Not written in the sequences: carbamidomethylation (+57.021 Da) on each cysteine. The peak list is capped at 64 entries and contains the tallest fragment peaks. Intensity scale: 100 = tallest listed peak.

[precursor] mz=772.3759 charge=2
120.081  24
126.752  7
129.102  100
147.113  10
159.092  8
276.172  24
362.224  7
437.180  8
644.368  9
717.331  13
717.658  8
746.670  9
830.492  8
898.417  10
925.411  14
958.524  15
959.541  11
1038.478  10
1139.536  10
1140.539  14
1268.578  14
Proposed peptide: FKETLYDENWAK
Assignment confidence: near certain, 99%
Chemical formula: C72H102N16O22
Calculated mass: 1542.7355 Da
Explained intensity: 68%
Source protein: Sucrose synthase (SHCRBa_119_B13_R_140, A0A059Q181)
Location: 121-132
Neutral mass: 1542.737 Da
Order not shown by the fragments: F1-K2, Y6-N9, W10-A11
Annotated peaks: F immonium at 120.08, y1-H2O+ at 129.10, y1+ at 147.11, W immonium at 159.09, b2+ at 276.17, y7+ at 925.41, y8+ at 1038.48, y9+ at 1139.54, b9+ at 1140.54, y10+ at 1268.58

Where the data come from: The protease here was trypsin. MS instrument: Q Exactive.